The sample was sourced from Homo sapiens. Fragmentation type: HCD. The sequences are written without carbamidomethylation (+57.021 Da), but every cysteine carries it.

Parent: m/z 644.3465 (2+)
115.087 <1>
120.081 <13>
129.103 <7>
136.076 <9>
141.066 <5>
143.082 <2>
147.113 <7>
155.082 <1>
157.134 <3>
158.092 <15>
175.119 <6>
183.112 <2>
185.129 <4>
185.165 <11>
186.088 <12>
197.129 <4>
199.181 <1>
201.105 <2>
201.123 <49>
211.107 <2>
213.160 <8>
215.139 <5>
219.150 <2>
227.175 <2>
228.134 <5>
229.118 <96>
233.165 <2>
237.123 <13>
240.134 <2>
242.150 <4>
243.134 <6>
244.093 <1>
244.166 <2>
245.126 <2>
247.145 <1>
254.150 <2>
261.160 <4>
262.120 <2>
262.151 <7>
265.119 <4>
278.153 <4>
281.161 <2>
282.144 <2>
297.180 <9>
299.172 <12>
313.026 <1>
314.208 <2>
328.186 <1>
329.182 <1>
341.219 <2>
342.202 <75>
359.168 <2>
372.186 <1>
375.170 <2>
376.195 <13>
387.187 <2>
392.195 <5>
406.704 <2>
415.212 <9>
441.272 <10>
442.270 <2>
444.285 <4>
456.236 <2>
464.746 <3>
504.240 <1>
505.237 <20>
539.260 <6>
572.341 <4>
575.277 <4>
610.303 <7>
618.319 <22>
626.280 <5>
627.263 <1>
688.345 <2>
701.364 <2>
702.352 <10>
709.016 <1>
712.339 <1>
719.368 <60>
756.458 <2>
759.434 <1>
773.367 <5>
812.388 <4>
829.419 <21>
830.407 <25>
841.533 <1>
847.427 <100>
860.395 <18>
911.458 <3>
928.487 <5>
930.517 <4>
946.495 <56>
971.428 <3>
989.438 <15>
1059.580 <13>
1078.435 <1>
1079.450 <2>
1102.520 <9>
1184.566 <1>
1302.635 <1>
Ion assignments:
| m/z | ion |
|---|---|
| 201.123 | a2 |
| 211.107 | b2-H2O |
| 229.118 | b2 |
| 244.093 | int. EN |
| 314.208 | a3 |
| 342.202 | b3 |
| 376.195 | y4 |
| 441.272 | b4 |
| 442.270 | int. LVQT |
| 505.237 | y5 |
| 618.319 | y6 |
| 701.364 | y7-H2O |
| 702.352 | y7-NH3 |
| 719.368 | y7 |
| 829.419 | y8-H2O |
| 830.407 | y8-NH3 |
| 847.427 | y8 |
| 928.487 | y9-H2O |
| 946.495 | y9 |
| 1059.580 | y10 |
Putative IDs: {"DLLVQTLENSGV": 0.90}
Modifications: none; Theoretical neutral mass: 1286.6718 Da; Error: +5.2 ppm; Taxon: Homo sapiens; Observed mass: 1286.678 Da; Residues the ladder does not order: D1-L2, N9-V12